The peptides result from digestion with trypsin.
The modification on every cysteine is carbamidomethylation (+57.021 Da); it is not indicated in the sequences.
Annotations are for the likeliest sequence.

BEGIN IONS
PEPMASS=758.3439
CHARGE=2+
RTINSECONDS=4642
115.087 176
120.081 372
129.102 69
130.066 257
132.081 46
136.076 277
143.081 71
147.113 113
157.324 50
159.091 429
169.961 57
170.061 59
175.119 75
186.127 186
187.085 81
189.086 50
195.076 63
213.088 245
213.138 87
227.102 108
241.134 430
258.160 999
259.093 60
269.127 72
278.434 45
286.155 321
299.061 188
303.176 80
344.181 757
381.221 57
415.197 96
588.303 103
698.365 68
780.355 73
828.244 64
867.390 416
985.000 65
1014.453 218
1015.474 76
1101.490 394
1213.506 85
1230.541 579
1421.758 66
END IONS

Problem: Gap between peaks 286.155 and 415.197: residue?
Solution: For a gap of 129.042, the match is glutamate (E), with residue mass 129.043.

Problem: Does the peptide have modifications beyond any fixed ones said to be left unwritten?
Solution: None.

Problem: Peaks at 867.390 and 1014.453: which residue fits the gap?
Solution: Gap of 147.063 observed, consistent with residue mass 147.068 for phenylalanine (F).

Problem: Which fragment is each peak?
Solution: 175.119: y1, 303.176: y2, 780.355: y6, 867.390: y7, 1014.453: y8, 1101.490: y9, 1230.541: y10, 286.155: b2, 415.197: b3, 1213.506: b10, 258.160: a2, 120.081: imm. F, 159.091: imm. W

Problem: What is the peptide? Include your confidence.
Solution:
#1 WVESFSSFNEQR (confident, 99%)